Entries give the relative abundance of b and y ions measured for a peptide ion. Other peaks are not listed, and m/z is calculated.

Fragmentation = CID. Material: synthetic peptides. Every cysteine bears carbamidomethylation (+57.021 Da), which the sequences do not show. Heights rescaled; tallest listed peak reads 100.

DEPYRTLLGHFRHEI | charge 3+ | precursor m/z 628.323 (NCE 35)
    (245.077,8) [b2]
    (261.145,2) [y2]
    (331.151,1) [b5 2+]
    (342.130,3) [b3]
    (351.190,1) [y5 2+]
    (381.674,2) [b6 2+]
    (398.203,9) [y3]
    (419.720,25) [y6 2+]
    (438.217,3) [b7 2+]
    (448.230,16) [y7 2+]
    (494.759,7) [b8 2+]
    (504.772,10) [y8 2+]
    (505.193,10) [b4]
    (523.269,4) [b9 2+]
    (554.305,24) [y4]
    (561.314,4) [y9 2+]
    (591.799,25) [b10 2+]
    (661.294,2) [b5]
    (665.333,14) [b11 2+]
    (689.889,13) [y11 2+]
    (701.373,41) [y5]
    (743.383,16) [b12 2+]
    (762.342,6) [b6]
    (771.420,14) [y12 2+]
    (819.947,100) [y13 2+]
    (838.432,8) [y6]
    (875.426,13) [b7]
    (876.434,21) [b14 2+]
    (884.468,1) [y14 2+]
    (895.453,20) [y7]
    (988.510,11) [b8]
    (1008.537,7) [y8]
    (1045.531,18) [b9]
    (1121.621,1) [y9]
    (1182.590,2) [b10]
    (1222.669,1) [y10]
    (1329.659,1) [b11]
    (1485.760,1) [b12]

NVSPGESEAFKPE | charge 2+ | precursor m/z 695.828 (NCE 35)
    (214.119,16) [b2]
    (245.113,27) [y2]
    (301.151,10) [b3]
    (373.208,21) [y3]
    (398.203,1) [b4]
    (404.198,1) [y7 2+]
    (455.225,1) [b5]
    (497.230,1) [y9 2+]
    (520.277,5) [y4]
    (545.756,25) [y10 2+]
    (573.775,1) [b11 2+]
    (584.267,5) [b6]
    (589.272,100) [y11 2+]
    (591.314,9) [y5]
    (622.301,6) [b12 2+]
    (638.806,5) [y12 2+]
    (671.299,2) [b7]
    (720.356,3) [y6]
    (800.342,4) [b8]
    (807.388,9) [y7]
    (871.379,5) [b9]
    (936.431,2) [y8]
    (993.452,3) [y9]
    (1018.448,24) [b10]
    (1090.505,70) [y10]
    (1146.543,39) [b11]
    (1177.537,57) [y11]
    (1243.595,1) [b12]
    (1276.606,1) [y12]

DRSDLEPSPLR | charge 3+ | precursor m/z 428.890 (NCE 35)
    (175.119,1) [y1]
    (180.087,1) [b3 2+]
    (193.132,1) [y3 2+]
    (272.135,1) [b2]
    (285.174,100) [y5 2+]
    (288.203,1) [y2]
    (294.143,2) [b5 2+]
    (349.695,7) [y6 2+]
    (358.664,62) [b6 2+]
    (359.167,62) [b3]
    (385.256,7) [y3]
    (406.237,1) [y7 2+]
    (450.707,3) [b8 2+]
    (463.751,1) [y8 2+]
    (472.288,2) [y4]
    (474.194,3) [b4]
    (499.233,1) [b9 2+]
    (507.267,1) [y9 2+]
    (555.775,1) [b10 2+]
    (569.341,39) [y5]
    (585.317,1) [y10 2+]
    (587.278,13) [b5]
    (698.383,1) [y6]
    (716.321,50) [b6]
    (811.467,1) [y7]
    (813.374,1) [b7]
    (900.406,1) [b8]
    (926.494,1) [y8]